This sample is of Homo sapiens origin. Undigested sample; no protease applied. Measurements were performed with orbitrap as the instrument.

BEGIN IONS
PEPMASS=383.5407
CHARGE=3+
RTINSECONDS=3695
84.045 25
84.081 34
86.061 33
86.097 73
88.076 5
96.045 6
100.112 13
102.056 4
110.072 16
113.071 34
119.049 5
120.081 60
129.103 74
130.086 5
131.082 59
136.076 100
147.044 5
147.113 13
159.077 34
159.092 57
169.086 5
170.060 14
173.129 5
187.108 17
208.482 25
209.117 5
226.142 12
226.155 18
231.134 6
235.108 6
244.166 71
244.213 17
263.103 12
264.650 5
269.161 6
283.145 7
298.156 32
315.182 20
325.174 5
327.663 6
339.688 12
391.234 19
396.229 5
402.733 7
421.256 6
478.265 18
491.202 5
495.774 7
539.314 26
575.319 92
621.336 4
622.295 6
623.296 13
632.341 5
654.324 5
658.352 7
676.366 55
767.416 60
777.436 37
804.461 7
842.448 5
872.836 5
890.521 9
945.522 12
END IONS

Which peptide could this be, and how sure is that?
GTWKTPSFPK
Assignment confidence: confident

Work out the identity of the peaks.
{"84.08": "K-NH3 immonium", "120.08": "F immonium", "129.10": "y1-H2O", "130.09": "y1-NH3", "131.08": "a2", "147.11": "y1", "159.08": "b2", "159.09": "W immonium", "226.16": "y2-H2O", "244.17": "y2", "327.66": "b6-NH3^2", "391.23": "y3", "402.73": "y7^2", "478.27": "y4", "495.77": "y8^2", "575.32": "y5", "654.32": "b6-NH3", "658.35": "y6-H2O", "676.37": "y6", "804.46": "y7"}

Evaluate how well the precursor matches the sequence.
That is an error of -2.0 ppm, since the calculated m/z is 383.5415.

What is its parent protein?
Interferon-stimulated 20 kDa exonuclease-like 2 (ISG20L2, Q9H9L3), residues 69 to 78.

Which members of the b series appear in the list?
b2.

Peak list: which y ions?
y1, y2, y3, y4, y5, y6, y7 and y8.